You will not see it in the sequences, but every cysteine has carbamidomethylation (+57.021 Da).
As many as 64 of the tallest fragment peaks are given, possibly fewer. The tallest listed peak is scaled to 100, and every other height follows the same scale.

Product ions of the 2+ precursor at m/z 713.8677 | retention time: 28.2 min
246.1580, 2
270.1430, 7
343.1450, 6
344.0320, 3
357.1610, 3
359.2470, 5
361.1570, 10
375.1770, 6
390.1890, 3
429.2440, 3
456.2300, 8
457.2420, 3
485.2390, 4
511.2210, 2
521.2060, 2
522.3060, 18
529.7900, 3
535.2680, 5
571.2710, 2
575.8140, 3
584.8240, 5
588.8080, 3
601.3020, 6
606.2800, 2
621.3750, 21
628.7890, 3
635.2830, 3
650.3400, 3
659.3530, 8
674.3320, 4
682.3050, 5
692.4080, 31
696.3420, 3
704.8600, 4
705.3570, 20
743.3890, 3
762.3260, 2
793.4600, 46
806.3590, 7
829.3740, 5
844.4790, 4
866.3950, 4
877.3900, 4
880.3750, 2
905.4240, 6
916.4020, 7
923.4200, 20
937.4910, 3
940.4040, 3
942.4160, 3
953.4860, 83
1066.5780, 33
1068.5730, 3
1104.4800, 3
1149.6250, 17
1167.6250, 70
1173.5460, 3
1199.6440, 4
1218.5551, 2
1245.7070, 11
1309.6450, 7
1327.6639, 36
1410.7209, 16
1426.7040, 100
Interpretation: VCTLCTAVYLAR, probability 99%
Theoretical neutral mass: 1425.7108 Da; Precursor mass error: +7.0 ppm; Share of listed intensity explained: 59%; Backbone bonds with an ion: 10 of 11; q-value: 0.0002; Protein: Uncharacterized protein (AM587_10015371, W2L5V4); Residues: 70-81; Measured neutral mass: 1425.721 Da; Termini: one end was not made by the enzyme
Assigned peaks: {"y2": 246.1580, "b3-18": 343.1450, "y3": 359.2470, "b3": 361.1570, "b4-18": 456.2300, "y4": 522.3060, "y5": 621.3750, "y6": 692.4080, "precursor-18^2": 704.8600, "precursor-17^2": 705.3570, "y7": 793.4600, "b7": 806.3590, "b8": 905.4240, "y8": 953.4860, "y9": 1066.5780, "y10-18": 1149.6250, "y10": 1167.6250, "y11-18": 1309.6450, "y11": 1327.6639}

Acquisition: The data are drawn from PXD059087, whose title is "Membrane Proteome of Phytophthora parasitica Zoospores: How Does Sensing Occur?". The sample was prepared from Phytophthora nicotianae. The sample: material: zoospore flagella membrane fraction; time: zoospore stage; medium: V8 liquid medium, then 2% water agar for 7 days, zoospores released in water; extract: membrane-enriched (Mem-PER), SDS-PAGE gel band in-gel tryptic digest. Digest: trypsin. MS/MS acquired on timsTOF Pro.